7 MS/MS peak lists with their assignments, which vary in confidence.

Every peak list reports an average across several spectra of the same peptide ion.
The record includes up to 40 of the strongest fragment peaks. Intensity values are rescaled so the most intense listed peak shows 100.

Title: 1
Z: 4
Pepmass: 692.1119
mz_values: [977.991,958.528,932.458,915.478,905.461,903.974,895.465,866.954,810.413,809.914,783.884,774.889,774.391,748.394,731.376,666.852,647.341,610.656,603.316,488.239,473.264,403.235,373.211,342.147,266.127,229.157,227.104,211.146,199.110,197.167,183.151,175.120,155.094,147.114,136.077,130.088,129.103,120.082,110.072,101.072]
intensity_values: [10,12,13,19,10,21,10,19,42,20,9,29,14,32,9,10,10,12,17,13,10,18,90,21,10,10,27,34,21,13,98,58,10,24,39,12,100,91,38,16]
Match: KITEQGVHFRNPIN[+0.9840]GDPIFLDPEK
Probability: 50%
Alternative assignments: KITEQGVHFRN[+0.9840]PINGDPIFLDPEK - 10%
The site of the modification is ambiguous.
Interpreted peaks for the leading candidate: y1 at 147.11, y3 at 373.21, y4 at 488.24, y6 at 748.39, y8 at 958.53, b16 3+ at 603.32, y1-H2O at 129.10, y1-NH3 at 130.09, b11-NH3 2+ at 647.34, b16-H2O 2+ at 895.47, immonium Q at 101.07, immonium H at 110.07, immonium F at 120.08

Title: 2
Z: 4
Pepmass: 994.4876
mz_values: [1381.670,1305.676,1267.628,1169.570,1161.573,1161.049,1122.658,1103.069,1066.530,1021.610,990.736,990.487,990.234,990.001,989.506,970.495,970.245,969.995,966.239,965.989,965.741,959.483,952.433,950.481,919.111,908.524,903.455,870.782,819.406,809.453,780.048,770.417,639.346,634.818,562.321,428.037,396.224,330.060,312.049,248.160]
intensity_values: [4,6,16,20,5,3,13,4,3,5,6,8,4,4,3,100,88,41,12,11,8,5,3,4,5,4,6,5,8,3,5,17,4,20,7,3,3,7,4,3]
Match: KGGPLADGIVITPSH[+79.9663]NPPEDGGIKYNPPNGGPADTNVTK
Probability: 90%
Alternative assignments: none found
Interpreted peaks: y2 at 248.16, y5 at 562.32, y10 at 959.48, y13 at 1267.63, y14 at 1381.67, y19 2+ at 950.48, y23 2+ at 1169.57, y23 3+ at 780.05, b7 at 639.35, b9 at 809.45, b10 at 908.52, b11 at 1021.61, b12 at 1122.66, b16 2+ at 819.41, y23-NH3 2+ at 1161.05, b9-H2O 2+ at 396.22, precursor-H3PO4 4+ at 970.00, precursor-NH3 4+ at 990.23, precursor-H3PO4 4+ isotope at 970.25, precursor-H3PO4 4+ 2nd isotope at 970.50, precursor-NH3 4+ isotope at 990.49, precursor-NH3 4+ 2nd isotope at 990.74

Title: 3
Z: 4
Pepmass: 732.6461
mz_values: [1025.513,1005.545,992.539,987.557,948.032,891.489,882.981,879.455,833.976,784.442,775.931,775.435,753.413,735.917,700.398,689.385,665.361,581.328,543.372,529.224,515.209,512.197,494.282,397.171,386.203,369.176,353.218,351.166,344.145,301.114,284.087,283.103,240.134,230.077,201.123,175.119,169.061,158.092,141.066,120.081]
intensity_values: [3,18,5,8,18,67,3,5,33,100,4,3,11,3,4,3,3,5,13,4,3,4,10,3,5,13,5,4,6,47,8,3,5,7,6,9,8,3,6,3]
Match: LANKPGVHIYN[+0.9840]LGAGVGSSVLDVVNAFSK
Probability: 40%
Alternative assignments: LAN[+0.9840]KPGVHIYNLGAGVGSSVLDVVNAFSK - 20%
The site of the modification is ambiguous.
Interpreted peaks for the leading candidate: y6 at 665.36, y8 at 879.46, y9 at 992.54, immonium F at 120.08

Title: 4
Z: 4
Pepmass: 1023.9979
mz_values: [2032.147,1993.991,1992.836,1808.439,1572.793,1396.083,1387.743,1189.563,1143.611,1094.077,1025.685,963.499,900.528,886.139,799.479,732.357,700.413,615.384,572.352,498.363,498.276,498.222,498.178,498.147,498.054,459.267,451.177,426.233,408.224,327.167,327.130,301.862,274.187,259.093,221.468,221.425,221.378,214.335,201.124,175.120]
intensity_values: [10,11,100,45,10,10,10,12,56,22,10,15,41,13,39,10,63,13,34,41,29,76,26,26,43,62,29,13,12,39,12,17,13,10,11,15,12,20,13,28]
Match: LAAAT[+79.9663]TVN[+0.9840]GGTVHFKGEVVN[+0.9840]AAC[+57.0215]AVDAGSVDQTVQLGQVR
Probability: 20%
Alternative assignments: LAAATT[+79.9663]VN[+0.9840]GGTVHFKGEVVN[+0.9840]AAC[+57.0215]AVDAGSVDQTVQLGQVR - 20%; LAAATTVN[+0.9840]GGT[+79.9663]VHFKGEVVN[+0.9840]AAC[+57.0215]AVDAGSVDQTVQLGQVR - 15%
The site of the modification is ambiguous.
Interpreted peaks for the leading candidate: y1 at 175.12, y2 at 274.19, y4 at 459.27, y5 at 572.35, y6 at 700.41, y7 at 799.48, y8 at 900.53, y10 at 1143.61, y15 at 1572.79

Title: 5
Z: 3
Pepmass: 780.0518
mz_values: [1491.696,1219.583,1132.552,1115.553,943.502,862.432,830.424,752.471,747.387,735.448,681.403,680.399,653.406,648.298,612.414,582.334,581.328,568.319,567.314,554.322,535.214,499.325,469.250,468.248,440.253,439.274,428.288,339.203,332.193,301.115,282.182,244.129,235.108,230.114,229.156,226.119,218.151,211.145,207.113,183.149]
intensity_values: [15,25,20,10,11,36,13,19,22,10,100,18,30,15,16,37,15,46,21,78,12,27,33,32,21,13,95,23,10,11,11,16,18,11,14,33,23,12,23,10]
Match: KIDSDTLGLN[+0.9840]GFN[+0.9840]VN[+0.9840]GSGTIANK
Probability: 90%
Alternative assignments: none found
Interpreted peaks: y3 at 332.19, y8 at 747.39, y9 at 862.43, b8 at 830.42, b9 at 943.50, b11 at 1115.55, y2-NH3 at 244.13, y15-NH3 at 1491.70, b3-H2O at 339.20

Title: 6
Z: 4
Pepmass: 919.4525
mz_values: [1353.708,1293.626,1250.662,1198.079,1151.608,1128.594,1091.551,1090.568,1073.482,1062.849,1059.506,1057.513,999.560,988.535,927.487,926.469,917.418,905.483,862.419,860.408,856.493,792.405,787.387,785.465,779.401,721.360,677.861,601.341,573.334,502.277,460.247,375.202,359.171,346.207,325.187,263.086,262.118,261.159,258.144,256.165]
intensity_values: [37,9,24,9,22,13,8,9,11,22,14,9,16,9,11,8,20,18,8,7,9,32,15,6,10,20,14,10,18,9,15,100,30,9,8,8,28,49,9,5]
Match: LFNLPFNMN[+0.9840]TFHQMWGVKDPQEAQNIINAQK
Probability: 40%
Alternative assignments: LFNLPFN[+0.9840]MNTFHQMWGVKDPQEAQNIINAQK - 40%
The site of the modification is ambiguous.
Interpreted peaks for the leading candidate: y3 at 346.21, y4 at 460.25, y5 at 573.33, y9 at 999.56, y10 at 1128.59, y12 at 1353.71, b2 at 261.16, b3 at 375.20, y2-NH3 at 258.14, internal FN at 262.12, internal NLP at 325.19, internal PFN at 359.17

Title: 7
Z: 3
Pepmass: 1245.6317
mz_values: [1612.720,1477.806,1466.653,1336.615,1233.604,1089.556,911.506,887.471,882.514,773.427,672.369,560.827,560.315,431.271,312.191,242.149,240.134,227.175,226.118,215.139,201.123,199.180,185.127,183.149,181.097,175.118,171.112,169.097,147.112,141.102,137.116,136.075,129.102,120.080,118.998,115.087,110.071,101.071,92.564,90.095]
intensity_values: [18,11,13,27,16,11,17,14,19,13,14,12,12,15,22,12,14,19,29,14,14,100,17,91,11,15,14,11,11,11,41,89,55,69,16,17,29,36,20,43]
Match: LIPITSQNRIPLLQN[+0.9840]GTFDFECGSTTNNVERQK
Probability: 75%
Alternative assignments: LIPITSQN[+0.9840]RIPLLQNGTFDFECGSTTNNVERQK - 15%
The site of the modification is ambiguous.
Interpreted peaks for the leading candidate: y1 at 147.11, y3 at 431.27, y4 at 560.32, y6 at 773.43, y7 at 887.47, y9 at 1089.56, y11 at 1233.60, y12 at 1336.62, y14 at 1612.72, b2 at 227.18, y1-H2O at 129.10, a2 at 199.18, internal PIT at 312.19, immonium Q at 101.07, immonium F at 120.08

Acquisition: Material from Escherichia coli was analysed. Precursor fragmentation: HCD.